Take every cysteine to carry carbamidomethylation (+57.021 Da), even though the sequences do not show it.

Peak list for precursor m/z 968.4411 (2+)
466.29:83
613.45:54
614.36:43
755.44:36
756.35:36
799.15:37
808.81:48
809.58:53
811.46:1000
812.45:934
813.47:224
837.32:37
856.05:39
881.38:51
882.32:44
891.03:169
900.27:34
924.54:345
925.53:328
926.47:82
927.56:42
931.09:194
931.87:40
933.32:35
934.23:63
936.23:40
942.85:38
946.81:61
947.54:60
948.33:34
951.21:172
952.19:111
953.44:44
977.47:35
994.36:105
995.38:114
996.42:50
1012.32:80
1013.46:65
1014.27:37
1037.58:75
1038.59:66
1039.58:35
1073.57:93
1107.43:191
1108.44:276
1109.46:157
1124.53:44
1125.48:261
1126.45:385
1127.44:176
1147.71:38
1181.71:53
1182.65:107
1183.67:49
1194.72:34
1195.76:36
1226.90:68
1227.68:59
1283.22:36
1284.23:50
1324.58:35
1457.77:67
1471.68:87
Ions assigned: 466.29 -> y3 +YQR; 613.45 -> y4 +F; 811.46 -> y6 +PT; 924.54 -> y7 +L; 1037.58 -> y8 +I; 1181.71 -> y10 +GS; 1012.32 -> b9; 1125.48 -> b10 +L; 931.09 -> y15-H2O++; 881.38 -> b8-H2O; 994.36 -> b9-H2O; 995.38 -> b9-NH3; 1107.43 -> b10-H2O; 1108.44 -> b10-NH3; 996.42 -> b9-NH3 13C; 1013.46 -> b9 13C; 1109.46 -> b10-NH3 13C
Best hit: GVYCCDGSILPTFYQR
ID confidence: 99%
Modified residues: only the fixed ones
Formula: C85H126N22O26S2
Monoisotopic mass: 1934.8655 Da
Precursor mass error: +1.1 ppm
Explained intensity: 42%
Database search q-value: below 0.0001
Measured neutral mass: 1934.868 Da
Order not fixed by the main ion series: G1-D6, G7-S8, P11-T12, Y14-R16

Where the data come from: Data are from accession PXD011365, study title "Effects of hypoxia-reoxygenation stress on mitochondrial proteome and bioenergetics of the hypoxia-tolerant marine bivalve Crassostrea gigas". Taxonomy: Magallana gigas. The sample: material: gill mitochondria; extract: phosphoprotein-enriched mitochondrial proteins. Proteins were subjected to digestion with trypsin. Expect fragment mass errors of up to 0.5 m/z.